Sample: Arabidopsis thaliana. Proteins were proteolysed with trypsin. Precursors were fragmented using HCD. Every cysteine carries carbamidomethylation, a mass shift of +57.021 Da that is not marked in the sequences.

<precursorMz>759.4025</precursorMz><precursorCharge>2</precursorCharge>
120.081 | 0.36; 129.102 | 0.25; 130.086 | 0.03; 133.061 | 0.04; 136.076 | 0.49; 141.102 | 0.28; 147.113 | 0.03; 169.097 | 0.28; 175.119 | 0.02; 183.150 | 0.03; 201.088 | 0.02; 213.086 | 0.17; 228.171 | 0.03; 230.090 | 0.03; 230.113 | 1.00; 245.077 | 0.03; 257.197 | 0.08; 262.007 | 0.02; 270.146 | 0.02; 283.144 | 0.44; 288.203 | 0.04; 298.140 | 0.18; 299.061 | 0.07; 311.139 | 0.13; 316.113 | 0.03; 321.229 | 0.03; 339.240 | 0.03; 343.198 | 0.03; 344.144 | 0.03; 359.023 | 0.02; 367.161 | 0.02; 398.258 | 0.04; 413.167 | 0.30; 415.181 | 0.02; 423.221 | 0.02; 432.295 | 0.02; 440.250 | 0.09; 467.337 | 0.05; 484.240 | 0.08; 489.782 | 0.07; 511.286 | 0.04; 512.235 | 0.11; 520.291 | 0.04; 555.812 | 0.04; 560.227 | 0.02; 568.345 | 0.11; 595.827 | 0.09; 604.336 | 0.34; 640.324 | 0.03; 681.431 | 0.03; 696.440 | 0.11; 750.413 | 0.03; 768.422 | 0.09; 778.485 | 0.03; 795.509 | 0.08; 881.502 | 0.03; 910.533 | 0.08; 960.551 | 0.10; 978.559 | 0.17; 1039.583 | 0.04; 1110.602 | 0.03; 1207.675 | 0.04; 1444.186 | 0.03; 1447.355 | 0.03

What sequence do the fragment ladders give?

The neutral mass calculated from the precursor m/z 759.4025 and charge 2+ is 1516.790 Da.

Here is the y series, read from the C-terminus and starting from water plus a proton (19.018):
y1 133.061: +114.043 = N
y2 230.113: +97.052 = P
y3 343.198: +113.085 = L/I
y4 440.250: +97.052 = P
y5 568.345: +128.095 = K
y6 696.440: +128.095 = K
y7 795.509: +99.069 = V
y8 910.533: +115.024 = D
y9 1039.583: +129.050 = E
y11 1207.675: +168.092 = a gap (could be A + P, in either order)
The last y ion falls 310.12 short of MH+, which corresponds to a gap (could be F + Y, in either order)

Partial sequence: <gap 310.12><gap 168.092>EDVKKPLPN. Any L could be I.

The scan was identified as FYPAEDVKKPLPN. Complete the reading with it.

The gap of 310.12 is FY, calculated 310.132.
The gap of 168.092 is PA, calculated 168.090.
Peptide mass: 1516.793 Da (calculated).

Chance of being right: 99%
What each peak is: 120.081 -> imm F | 133.061 -> y1 | 136.076 -> imm Y | 141.102 -> int. PA-CO | 169.097 -> int. PA | 201.088 -> int. AE | 213.086 -> y2-NH3 | 228.171 -> int. VK | 230.113 -> y2 | 245.077 -> int. ED | 257.197 -> int. KK | 283.144 -> a2 | 298.140 -> int. PAE | 311.139 -> b2 | 316.113 -> int. AED | 339.240 -> int. KPL | 343.198 -> y3 | 344.144 -> int. EDV | 398.258 -> y7++ | 413.167 -> int. PAED | 415.181 -> int. AEDV | 423.221 -> y4-NH3 | 440.250 -> y4 | 467.337 -> int. KKPL | 511.286 -> y9-H2O++ | 512.235 -> int. PAEDV | 520.291 -> y9++ | 555.812 -> y10++ | 568.345 -> y5 | 595.827 -> y11-NH3++ | 604.336 -> y11++ | 696.440 -> y6 | 778.485 -> y7-NH3 | 795.509 -> y7 | 910.533 -> y8 | 1039.583 -> y9 | 1207.675 -> y11